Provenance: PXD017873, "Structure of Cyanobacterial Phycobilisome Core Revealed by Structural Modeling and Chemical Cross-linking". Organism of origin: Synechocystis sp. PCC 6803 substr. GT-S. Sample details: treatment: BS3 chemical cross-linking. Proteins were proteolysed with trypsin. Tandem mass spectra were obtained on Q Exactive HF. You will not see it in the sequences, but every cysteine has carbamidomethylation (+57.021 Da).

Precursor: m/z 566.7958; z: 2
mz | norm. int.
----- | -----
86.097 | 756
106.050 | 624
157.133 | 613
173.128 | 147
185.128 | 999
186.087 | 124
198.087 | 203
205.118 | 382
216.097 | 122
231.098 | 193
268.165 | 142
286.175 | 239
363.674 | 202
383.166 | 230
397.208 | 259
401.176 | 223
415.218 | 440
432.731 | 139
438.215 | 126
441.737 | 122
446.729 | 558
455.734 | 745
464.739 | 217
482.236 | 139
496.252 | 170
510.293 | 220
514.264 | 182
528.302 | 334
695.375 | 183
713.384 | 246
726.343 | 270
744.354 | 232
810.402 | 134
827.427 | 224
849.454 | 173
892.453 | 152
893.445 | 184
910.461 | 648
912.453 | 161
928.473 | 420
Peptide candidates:
1) LATELGQNTVS (prob. 99%)
Calculated monoisotopic mass: 1131.5772 Da | Error: -0.1 ppm | Order taken from the database: L1-A2, G6-Q7
Peak annotations: immonium L/I = 86.097, y1 = 106.050, a2 = 157.133, b2 = 185.128, int GQ = 186.087, int NT-H2O = 198.087, y2 = 205.118, int NT = 216.097, int TE = 231.098, b3-H2O = 268.165, b3 = 286.175, b4-H2O = 397.208, int GQNT = 401.176, b4 = 415.218, b5-H2O = 510.293, b5 = 528.302, b7-H2O = 695.375, b7 = 713.384, b8-NH3 = 810.402, b8 = 827.427, b9-H2O = 910.461, b9 = 928.473